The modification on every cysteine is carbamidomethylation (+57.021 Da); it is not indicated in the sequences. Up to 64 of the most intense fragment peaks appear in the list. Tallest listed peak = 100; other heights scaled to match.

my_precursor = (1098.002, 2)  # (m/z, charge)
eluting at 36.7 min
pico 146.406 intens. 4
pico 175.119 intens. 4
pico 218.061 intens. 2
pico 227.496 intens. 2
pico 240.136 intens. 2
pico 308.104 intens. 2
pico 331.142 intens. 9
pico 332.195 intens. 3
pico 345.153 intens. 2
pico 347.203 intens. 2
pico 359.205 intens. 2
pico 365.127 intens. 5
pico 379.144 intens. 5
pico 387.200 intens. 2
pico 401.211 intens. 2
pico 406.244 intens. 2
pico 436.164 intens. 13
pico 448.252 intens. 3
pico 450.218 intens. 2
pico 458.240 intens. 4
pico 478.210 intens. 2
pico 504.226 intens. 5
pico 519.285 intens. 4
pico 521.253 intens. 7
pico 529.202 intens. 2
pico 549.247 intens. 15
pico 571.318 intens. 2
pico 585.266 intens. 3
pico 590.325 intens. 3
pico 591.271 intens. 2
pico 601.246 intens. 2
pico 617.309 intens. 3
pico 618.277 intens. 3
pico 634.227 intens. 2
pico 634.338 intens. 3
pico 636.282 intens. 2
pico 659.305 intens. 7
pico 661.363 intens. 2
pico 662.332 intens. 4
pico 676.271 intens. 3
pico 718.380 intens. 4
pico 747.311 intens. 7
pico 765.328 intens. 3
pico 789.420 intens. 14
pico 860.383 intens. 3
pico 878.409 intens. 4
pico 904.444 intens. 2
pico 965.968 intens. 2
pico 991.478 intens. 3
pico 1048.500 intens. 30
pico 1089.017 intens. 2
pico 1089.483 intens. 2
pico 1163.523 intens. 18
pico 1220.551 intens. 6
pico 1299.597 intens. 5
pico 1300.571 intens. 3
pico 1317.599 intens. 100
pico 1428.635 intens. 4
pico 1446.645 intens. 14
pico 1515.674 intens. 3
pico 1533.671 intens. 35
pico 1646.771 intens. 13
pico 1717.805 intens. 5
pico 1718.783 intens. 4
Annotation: 175.119 (y1 +R); 347.203 (y3 +TA); 448.252 (y4 +T); 519.285 (y5 +A); 590.325 (y6 +A); 661.363 (y7 +A); 718.380 (y8 +G); 789.420 (y9 +A); 904.444 (y10 +D); 991.478 (y11 +S); 1048.500 (y12 +G); 1163.523 (y13 +N(deam)); 1220.551 (y14 +G); 1317.599 (y15 +P); 659.305 (y15++); 1446.645 (y16 +E); 1533.671 (y17 +S); 1646.771 (y18 +L); 1717.805 (y19 +A); 331.142 (b3 +IGC); 478.210 (b4 +F); 549.247 (b5 +A); 662.332 (b6 +L); 878.409 (b8 +SE); 1299.597 (y15-H2O); 1300.571 (y15-NH3); 1428.635 (y16-H2O); 1515.674 (y17-H2O); 450.218 (a4); 521.253 (a5); 634.338 (a6); 1089.483 (precursor-NH3++); 218.061 (int. GC); 308.104 (int. CF); 332.195 (int. FAL); 365.127 (int. GCF); 379.144 (int. CFA); 436.164 (int. GCFA)
Interpretation: IGCFALSEPGN(deam)GSDAGAAATTAR
How sure: confident
Elemental formula: C90H143N27O35S | Explained intensity: 84% | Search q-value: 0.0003 | Source protein: Short-chain specific acyl-CoA dehydrogenase, mitochondrial (ACADS, Q3ZBF6) | Organism: Bos taurus | Precursor neutral mass: 2193.989 Da

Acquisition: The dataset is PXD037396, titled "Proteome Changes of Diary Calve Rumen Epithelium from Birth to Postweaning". Sample organism: Bos taurus. Sample details: strain: Holstein; material: rumen epithelium. The proteins were cleaved with trypsin. The measurements used Q Exactive HF as the mass spectrometer and HCD for fragmentation.